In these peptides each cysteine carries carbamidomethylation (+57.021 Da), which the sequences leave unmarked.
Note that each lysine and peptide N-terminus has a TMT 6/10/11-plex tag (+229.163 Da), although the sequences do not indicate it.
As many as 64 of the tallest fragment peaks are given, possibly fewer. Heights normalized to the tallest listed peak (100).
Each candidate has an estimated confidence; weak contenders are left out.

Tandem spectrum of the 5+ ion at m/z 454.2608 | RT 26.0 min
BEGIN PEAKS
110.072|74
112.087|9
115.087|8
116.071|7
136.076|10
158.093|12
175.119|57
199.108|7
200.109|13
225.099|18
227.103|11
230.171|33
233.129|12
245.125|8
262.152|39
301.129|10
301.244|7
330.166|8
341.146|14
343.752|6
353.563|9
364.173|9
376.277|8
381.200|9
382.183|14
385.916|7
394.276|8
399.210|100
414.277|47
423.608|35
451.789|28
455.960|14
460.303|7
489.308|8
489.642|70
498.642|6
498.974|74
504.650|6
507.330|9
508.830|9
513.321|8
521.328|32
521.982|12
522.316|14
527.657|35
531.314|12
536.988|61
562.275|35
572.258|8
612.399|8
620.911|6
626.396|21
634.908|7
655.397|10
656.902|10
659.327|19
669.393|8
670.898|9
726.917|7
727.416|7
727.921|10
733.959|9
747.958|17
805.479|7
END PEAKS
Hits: {"VKTDRPLPENPYHSR": 0.99}
Chemical formula: C95[13C]8H165N27[15N]2O28; Monoisotopic mass: 2266.2588 Da; Share of listed intensity explained: 68%; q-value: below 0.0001; Protein's organism: Mus musculus; Measured neutral mass: 2266.268 Da; Stretches of unproven order: V1-K2
Assignments: y_1 at 175.119, y_2 at 262.152, y_3 at 399.210, y_3^2+ at 200.109, y_4 at 562.275, y_5 at 659.327, y_5^2+ at 330.166, b_2^2+ at 343.752, b_3^2+ at 394.276, b_4^2+ at 451.789, b_5^3+ at 353.563, b_6^3+ at 385.916, b_7^2+ at 634.908, b_7^3+ at 423.608, b_8^3+ at 455.960, b_9^2+ at 747.958, b_9^3+ at 498.974, b_10^3+ at 536.988, y_1-NH3 at 158.093, y_2-NH3 at 245.125, y_3-H2O at 381.200, y_3-NH3 at 382.183, b_5-NH3^2+ at 521.328, b_7-NH3^2+ at 626.396, a_1 at 301.244, internal-PE-CO at 199.108, internal-HS at 225.099, internal-PE at 227.103, internal-YH at 301.129, internal-PEN at 341.146, immonium H at 110.072, immonium R-NH3 at 112.087, immonium Y at 136.076, cleaved tag at 230.171

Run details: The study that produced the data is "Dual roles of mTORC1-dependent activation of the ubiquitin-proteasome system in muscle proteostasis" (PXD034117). The sample originates from Mus musculus. The sample: material: skeletal muscle. The peptides come from proteins digested with trypsin. MS/MS acquired on Q Exactive HF.